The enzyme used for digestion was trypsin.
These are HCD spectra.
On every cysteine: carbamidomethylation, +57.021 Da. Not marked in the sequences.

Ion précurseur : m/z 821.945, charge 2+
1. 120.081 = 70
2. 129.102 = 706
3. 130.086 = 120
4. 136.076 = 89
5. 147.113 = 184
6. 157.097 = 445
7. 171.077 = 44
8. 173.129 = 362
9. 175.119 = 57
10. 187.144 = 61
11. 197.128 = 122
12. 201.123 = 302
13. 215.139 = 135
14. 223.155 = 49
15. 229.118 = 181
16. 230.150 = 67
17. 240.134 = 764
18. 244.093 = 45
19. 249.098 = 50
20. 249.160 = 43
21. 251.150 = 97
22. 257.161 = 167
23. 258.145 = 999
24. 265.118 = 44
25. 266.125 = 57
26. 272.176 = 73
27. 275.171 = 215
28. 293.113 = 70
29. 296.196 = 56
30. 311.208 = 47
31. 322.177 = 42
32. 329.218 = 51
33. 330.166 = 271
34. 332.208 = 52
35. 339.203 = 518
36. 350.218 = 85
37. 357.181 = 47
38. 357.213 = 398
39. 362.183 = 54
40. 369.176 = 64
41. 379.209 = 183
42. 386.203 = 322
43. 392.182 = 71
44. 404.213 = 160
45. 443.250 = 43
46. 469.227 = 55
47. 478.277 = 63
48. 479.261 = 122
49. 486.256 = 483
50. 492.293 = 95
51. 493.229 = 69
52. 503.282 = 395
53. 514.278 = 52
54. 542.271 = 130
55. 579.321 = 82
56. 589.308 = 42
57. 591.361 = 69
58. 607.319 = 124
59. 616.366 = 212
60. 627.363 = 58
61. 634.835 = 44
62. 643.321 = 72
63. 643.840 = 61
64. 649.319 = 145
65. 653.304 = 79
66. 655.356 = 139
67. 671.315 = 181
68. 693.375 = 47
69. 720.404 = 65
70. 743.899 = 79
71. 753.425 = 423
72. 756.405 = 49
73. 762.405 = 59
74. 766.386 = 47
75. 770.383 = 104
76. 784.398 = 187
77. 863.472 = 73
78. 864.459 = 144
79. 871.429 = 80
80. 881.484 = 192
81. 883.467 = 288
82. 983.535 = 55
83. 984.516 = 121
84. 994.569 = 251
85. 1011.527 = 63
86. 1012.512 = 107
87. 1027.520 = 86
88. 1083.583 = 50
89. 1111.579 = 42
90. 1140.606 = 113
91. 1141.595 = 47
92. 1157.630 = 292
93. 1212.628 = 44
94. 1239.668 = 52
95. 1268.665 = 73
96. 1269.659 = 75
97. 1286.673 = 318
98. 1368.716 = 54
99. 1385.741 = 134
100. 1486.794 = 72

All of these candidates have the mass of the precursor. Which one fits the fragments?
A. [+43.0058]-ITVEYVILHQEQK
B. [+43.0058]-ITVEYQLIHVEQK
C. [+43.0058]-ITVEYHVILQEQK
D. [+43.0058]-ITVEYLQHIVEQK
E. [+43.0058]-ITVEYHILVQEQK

D - [+43.0058]-ITVEYLQHIVEQK.

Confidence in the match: 99%
Explained peaks: 147.113 is y1, 275.171 is y2, 404.213 is y3, 503.282 is y4, 616.366 is y5, 753.425 is y6, 881.484 is y7, 994.569 is y8, 1157.630 is y9, 579.321 is y9++, 1286.673 is y10, 643.840 is y10++, 1385.741 is y11, 693.375 is y11++, 1486.794 is y12, 743.899 is y12++, 157.097 is b1, 258.145 is b2, 357.213 is b3, 486.256 is b4, 649.319 is b5, 762.405 is b6, 1027.520 is b8, 1140.606 is b9, 1239.668 is b10, 1368.716 is b11, 130.086 is y1-NH3, 257.161 is y2-H2O, 386.203 is y3-H2O, 863.472 is y7-H2O, 864.459 is y7-NH3, 1268.665 is y10-H2O, 1269.659 is y10-NH3, 634.835 is y10-H2O++, 240.134 is b2-H2O, 339.203 is b3-H2O, 129.102 is a1, 230.150 is a2, 329.218 is a3, 173.129 is internal-TV-CO, 201.123 is internal-TV, 223.155 is internal-HI-CO, 229.118 is internal-VE, 251.150 is internal-HI, 265.118 is internal-EY-CO, 266.125 is internal-QH, 293.113 is internal-EY, 330.166 is internal-TVE, 350.218 is internal-HIV, 379.209 is internal-LQH, 392.182 is internal-VEY, 478.277 is internal-QHIV, 479.261 is internal-HIVE, 492.293 is internal-LQHI, 493.229 is internal-TVEY, 542.271 is internal-YLQH, 136.076 is imm Y